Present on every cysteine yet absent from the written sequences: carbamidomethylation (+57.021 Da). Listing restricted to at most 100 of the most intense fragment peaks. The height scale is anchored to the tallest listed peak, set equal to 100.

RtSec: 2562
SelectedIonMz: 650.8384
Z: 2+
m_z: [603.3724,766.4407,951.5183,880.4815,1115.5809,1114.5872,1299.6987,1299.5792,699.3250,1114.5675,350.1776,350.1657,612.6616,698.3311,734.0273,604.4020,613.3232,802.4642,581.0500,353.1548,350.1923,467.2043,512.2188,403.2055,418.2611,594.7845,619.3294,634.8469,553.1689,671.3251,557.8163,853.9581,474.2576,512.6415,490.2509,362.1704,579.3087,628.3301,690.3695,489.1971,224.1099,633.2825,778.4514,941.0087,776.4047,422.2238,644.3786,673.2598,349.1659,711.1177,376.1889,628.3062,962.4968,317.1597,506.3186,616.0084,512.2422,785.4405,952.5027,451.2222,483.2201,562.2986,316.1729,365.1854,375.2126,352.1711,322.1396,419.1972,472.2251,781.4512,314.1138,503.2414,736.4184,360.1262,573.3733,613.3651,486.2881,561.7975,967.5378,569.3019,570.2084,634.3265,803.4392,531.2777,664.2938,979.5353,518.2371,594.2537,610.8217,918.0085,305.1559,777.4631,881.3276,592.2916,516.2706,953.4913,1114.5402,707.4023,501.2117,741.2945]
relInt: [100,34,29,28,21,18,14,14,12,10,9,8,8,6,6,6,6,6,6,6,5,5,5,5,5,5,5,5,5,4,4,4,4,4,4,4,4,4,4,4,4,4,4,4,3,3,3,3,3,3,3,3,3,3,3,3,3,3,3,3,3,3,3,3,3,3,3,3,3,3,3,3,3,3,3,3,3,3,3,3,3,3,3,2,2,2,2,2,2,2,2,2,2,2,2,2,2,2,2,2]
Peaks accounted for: 603.3724 is y5; 766.4407 is y6; 951.5183 is y8; 880.4815 is y7; 1114.5675 is y9; 350.1776 is b3; 698.3311 is b6; 512.2188 is int(YANY); 403.2055 is b4-H2O; 506.3186 is y4; 316.1729 is int(PAF); 375.2126 is y6-NH3^2+; 518.2371 is b5-NH3
Candidates:
* SVYANYPAFIR 99%
Modifications: none
Formula: C62H89N15O16
Theoretical neutral mass: 1299.6612 Da
Precursor error: +0.8 ppm
Explained intensity: 39%
Backbone bonds with an ion: 6 of 10
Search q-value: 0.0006
Observed mass: 1299.662 Da
Residues the ladder does not order: S1-V2, A8-R11

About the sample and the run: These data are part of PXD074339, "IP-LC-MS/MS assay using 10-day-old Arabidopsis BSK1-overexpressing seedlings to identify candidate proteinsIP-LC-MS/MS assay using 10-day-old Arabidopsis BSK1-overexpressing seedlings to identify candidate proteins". Species sampled: Arabidopsis thaliana. The study seeks proteins that interact with the kinase BSK1 in Arabidopsis. Digestion was done with trypsin. MS/MS on timsTOF Pro, fragmentation by CID.